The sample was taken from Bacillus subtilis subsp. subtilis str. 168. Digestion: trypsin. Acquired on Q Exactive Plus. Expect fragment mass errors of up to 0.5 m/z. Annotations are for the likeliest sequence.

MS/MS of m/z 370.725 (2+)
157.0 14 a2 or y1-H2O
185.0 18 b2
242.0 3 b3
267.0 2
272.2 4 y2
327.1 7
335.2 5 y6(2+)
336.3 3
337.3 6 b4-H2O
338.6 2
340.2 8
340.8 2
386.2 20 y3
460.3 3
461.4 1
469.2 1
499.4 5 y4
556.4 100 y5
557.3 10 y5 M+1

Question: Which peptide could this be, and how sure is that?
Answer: ALGINPR (0.99)

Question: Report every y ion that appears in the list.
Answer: y2, y3, y4, y5 and y6.

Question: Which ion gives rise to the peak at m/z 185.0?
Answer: Ion b2 is the peak at m/z 185.0: the first 2 residues (AL), charge 1+.